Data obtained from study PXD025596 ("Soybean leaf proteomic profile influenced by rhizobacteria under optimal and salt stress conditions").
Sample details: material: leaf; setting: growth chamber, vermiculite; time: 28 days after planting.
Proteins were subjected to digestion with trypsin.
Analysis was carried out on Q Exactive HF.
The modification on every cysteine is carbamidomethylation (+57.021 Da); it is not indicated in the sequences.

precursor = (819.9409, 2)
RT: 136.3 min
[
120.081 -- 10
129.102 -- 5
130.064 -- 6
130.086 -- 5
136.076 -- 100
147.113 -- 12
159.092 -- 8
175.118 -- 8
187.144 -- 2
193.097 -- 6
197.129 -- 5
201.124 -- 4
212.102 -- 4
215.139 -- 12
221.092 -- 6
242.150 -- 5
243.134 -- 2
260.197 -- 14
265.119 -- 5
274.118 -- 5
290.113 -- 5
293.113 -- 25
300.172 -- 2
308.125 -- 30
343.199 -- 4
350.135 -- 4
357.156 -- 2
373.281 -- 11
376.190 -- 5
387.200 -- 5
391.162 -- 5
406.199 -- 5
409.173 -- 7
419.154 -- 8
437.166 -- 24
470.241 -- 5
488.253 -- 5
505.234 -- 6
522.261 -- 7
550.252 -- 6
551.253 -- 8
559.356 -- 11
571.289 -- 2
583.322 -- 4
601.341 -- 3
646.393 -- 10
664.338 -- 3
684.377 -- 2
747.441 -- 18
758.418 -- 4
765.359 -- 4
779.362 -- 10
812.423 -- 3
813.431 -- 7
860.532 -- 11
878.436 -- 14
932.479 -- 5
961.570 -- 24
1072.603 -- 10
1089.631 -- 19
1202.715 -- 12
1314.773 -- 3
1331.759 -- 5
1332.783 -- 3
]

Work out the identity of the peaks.
imm Y (136.076), b3 (308.125), internal-YE (293.113), b4 (437.166), y8 (961.570), y9 (1089.631), y6 (747.441), y2 (260.197), y10 (1202.715), internal-TL (215.139), y1 (147.113), y3 (373.281), y7 (860.532), y4 (559.356), y9-NH3 (1072.603), b7 (779.362), y5 (646.393), b4-H2O (419.154), imm W (159.092), a4 (409.173), internal-GY-CO (193.097), b5 (550.252), internal-GY (221.092), internal-YEL (406.199), internal-LTSW (488.253), internal-YE-CO (265.119), y11 (1331.759), y1-NH3 (130.086), internal-SWL (387.200), internal-LQ (242.150), b3-H2O (290.113), internal-SW (274.118), y1-H2O (129.102), internal-TL-H2O (197.129), internal-GYE (350.135), internal-LQT (343.199), internal-WL (300.172), internal-TL-CO (187.144), internal-EL (243.134)

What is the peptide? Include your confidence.
SGYELQTLTSWLLK
Confidence: 99%

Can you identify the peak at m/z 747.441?
That peak, m/z 747.441, is y6: the last 6 residues (TSWLLK), charge 1+.

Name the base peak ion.
The m/z 136.076 peak is imm Y, meaning the immonium ion of tyrosine.